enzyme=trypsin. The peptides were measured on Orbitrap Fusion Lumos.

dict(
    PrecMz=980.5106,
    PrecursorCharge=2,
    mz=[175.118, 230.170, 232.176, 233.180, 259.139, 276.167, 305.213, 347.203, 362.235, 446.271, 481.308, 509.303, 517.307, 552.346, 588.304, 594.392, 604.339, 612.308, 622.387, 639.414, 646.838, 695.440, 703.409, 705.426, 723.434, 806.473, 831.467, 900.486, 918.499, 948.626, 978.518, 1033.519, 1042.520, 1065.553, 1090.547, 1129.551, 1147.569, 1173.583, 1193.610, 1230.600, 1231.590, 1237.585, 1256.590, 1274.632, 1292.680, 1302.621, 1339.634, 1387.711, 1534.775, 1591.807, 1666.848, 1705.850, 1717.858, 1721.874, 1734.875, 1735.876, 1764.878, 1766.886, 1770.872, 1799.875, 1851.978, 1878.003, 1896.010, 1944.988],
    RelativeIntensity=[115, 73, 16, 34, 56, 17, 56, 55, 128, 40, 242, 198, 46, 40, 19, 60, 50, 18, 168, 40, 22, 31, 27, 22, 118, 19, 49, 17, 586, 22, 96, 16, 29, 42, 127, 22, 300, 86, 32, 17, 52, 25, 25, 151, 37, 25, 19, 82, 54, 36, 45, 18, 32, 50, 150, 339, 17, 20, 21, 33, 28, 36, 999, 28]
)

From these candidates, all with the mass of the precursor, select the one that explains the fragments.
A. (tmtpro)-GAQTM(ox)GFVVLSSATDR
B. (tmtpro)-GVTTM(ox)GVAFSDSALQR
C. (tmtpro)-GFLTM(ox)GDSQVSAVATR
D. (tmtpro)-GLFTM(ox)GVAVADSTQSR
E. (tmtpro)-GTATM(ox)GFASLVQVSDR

Selected: C, (tmtpro)-GFLTM(ox)GDSQVSAVATR. Number of matched b and y ions: 2 for A, 2 for B, 18 for C, 7 for D and 2 for E.

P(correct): 0.99
What each peak is: y1 = 175.118, y2-NH3 = 259.139, y2 = 276.167, intact tag = 305.213, y3 = 347.203, b1 = 362.235, y4 = 446.271, a2 = 481.308, b2 = 509.303, y5 = 517.307, a3 = 594.392, y6 = 604.339, b3 = 622.387, a4 = 695.440, y7 = 703.409, b4-H2O = 705.426, b4 = 723.434, b5-CH4SO = 806.473, y8 = 831.467, y9-H2O = 900.486, y9 = 918.499, b7-CH4SO = 978.518, y10 = 1033.519, b7 = 1042.520, b8-CH4SO = 1065.553, y11 = 1090.547, b8 = 1129.551, y12-CH4SO = 1173.583, b9-CH4SO = 1193.610, y12 = 1237.585, y13-CH4SO = 1274.632, b10-CH4SO = 1292.680, y14-CH4SO = 1387.711, y15-CH4SO = 1534.775, b14-H2O = 1666.848